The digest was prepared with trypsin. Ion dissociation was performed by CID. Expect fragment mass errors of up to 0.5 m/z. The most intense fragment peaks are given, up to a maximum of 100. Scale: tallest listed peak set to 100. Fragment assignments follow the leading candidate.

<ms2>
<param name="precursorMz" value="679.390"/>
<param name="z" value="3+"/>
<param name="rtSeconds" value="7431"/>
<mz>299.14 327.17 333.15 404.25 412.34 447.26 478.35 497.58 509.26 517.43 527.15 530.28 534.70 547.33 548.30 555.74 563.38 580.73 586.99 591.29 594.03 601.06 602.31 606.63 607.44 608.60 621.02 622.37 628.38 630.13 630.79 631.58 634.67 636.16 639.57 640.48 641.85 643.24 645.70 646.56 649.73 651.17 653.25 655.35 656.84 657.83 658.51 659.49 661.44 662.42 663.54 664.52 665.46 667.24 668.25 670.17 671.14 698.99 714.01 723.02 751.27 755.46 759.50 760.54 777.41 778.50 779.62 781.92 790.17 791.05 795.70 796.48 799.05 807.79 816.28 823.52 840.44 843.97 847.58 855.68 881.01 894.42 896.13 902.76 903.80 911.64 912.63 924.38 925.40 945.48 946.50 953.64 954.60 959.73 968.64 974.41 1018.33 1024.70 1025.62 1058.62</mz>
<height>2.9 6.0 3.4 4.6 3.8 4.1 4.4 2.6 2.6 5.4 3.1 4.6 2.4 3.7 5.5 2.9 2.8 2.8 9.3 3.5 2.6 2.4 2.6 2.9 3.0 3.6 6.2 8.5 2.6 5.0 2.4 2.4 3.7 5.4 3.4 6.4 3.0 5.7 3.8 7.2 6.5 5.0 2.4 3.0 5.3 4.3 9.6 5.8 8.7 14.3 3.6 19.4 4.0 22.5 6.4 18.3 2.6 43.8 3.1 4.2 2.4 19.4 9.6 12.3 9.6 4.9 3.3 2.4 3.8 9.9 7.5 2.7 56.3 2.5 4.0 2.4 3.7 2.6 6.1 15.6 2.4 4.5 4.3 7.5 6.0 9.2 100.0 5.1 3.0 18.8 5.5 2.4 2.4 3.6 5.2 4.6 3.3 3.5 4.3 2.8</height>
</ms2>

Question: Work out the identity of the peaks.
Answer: 912.63 -> y17(2+), 799.05 -> y15(2+), 698.99 -> y13(2+), 755.46 -> y14(2+), 945.48 -> b18(2+), 670.17 -> y12(2+), 855.68 -> y16(2+), 661.44 -> y12-H2O(2+), 622.37 -> b6-H2O, 640.48 -> b6, 327.17 -> b3, 478.35 -> y4, 607.44 -> y5

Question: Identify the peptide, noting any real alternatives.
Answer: VINLSLGGGYSRVLEFALK (almost certain, 99%)

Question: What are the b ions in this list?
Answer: b3, b6 and b18.